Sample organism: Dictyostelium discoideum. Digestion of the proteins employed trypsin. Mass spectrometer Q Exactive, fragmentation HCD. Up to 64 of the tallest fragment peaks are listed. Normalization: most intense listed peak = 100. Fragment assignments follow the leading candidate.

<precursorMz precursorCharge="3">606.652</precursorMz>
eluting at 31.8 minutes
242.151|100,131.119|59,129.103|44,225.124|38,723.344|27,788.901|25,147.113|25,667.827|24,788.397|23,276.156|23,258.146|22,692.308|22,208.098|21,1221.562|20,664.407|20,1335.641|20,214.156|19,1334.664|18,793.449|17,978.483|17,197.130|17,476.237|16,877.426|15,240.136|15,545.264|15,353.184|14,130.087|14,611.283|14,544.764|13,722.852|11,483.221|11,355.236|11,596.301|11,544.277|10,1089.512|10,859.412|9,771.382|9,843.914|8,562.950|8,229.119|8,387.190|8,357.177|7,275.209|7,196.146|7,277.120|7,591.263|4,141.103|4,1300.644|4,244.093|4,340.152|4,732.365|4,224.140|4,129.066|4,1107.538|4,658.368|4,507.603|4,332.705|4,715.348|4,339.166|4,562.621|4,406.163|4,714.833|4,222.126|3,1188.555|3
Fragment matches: 147.113 = y1 +K | 276.156 = y2 +E | 476.237 = y4 +AE | 591.263 = y5 +D | 692.308 = y6 +T | 1335.641 = y11 | 788.901 = y13^2+ +LQ | 242.151 = b2 +LQ | 355.236 = b3 +L | 129.103 = y1-H2O | 130.087 = y1-NH3 | 258.146 = y2-H2O | 387.190 = y3-H2O | 1089.512 = y9-H2O | 545.264 = y9-H2O^2+ | 723.344 = y12-H2O^2+ | 843.914 = y14-H2O^2+ | 224.140 = b2-H2O | 225.124 = b2-NH3 | 214.156 = a2 | 229.119 = internal LD | 244.093 = internal DQ | 357.177 = internal QLD
Hits:
  LQLQLDQTK[+58.0055]TDAEEK (40%)